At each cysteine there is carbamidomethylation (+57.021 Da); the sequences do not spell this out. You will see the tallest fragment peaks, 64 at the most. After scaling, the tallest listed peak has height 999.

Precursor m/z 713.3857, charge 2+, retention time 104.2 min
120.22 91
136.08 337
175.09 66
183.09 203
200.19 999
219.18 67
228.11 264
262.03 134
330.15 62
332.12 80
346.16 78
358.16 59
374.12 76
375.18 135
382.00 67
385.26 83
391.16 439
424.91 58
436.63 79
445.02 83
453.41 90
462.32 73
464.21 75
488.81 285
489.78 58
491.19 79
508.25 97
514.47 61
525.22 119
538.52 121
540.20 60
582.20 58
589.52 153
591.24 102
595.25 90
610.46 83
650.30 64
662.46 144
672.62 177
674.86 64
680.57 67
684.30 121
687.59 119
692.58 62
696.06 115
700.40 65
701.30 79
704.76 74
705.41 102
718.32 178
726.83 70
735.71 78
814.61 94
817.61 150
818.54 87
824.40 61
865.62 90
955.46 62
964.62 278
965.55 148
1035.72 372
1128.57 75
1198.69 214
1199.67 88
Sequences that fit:
1. NLYAFVETLIDK (firm)
Modified residues: none; Chemical formula: C67H104N14O20; Monoisotopic mass: 1424.7551 Da; Mass error: +1.2 ppm; Backbone bonds with an ion: 8 of 11; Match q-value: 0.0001; From protein: NAD(P) transhydrogenase subunit alpha part 1 (KEC54_15500, A0AAX3WBF7); Residues the ladder does not order: N1-L2, T8-L9, D11-K12
What each peak is:
- y_2 +DK, 262.03
- y_3 +I, 375.18
- y_5 +TL, 589.52
- y_6 +E, 718.32
- y_7 +V, 817.61
- y_8 +F, 964.62
- y_9 +A, 1035.72
- y_10 +Y, 1198.69
- b_2 +NL, 228.11
- b_3 +Y, 391.16
- b_4 +A, 462.32
- y_3-NH3, 358.16
- y_6-H2O, 700.40
- y_6-NH3, 701.30
- b_3-NH3, 374.12
- b_4-NH3, 445.02
- b_5-H2O, 591.24
- a_2, 200.19
- F immonium, 120.22
- Y immonium, 136.08
- y_7 iso1, 818.54
- y_8 iso1, 965.55
- y_10 iso1, 1199.67

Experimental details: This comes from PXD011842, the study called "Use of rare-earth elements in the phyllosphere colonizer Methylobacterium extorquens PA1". The sample derives from Methylorubrum extorquens PA1. Conditions of this sample: strain: PA1; material: bacterial cells; setting: in planta (Arabidopsis thaliana phyllosphere). Enzyme: trypsin. Fragmentation by HCD; spectra measured on Orbitrap Fusion. Fragment masses are of low resolution, good to about 0.5 m/z.